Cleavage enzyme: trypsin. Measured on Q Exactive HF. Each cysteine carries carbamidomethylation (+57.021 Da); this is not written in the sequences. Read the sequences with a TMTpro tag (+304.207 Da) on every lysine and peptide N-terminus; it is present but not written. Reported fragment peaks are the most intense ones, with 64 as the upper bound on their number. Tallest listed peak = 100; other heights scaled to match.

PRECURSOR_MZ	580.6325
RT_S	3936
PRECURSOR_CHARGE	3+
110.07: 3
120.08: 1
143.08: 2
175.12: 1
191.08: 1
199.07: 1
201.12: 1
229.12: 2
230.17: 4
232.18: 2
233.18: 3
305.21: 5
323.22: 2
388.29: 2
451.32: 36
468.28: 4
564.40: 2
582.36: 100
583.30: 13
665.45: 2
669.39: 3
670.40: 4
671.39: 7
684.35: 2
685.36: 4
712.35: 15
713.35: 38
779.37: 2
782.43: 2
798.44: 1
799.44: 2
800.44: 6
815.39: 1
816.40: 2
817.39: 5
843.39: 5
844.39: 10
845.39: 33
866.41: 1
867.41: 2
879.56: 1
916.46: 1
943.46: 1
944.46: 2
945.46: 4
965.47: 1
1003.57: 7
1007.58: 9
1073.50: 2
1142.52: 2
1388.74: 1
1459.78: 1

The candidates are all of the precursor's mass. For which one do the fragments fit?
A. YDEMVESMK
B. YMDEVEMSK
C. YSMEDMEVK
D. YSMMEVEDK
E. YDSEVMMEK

A, namely YDEMVESMK.

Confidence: confident, 99%
Annotated peaks: y2 at 582.36; y1 at 451.32; b3 at 712.35; b2 at 583.30; cleaved tag at 305.21; b4 at 843.39; b1 at 468.28; y3 at 669.39; a3 at 684.35; internal VE at 229.12; internal VE-CO at 201.12; y4 at 798.44; a4 at 815.39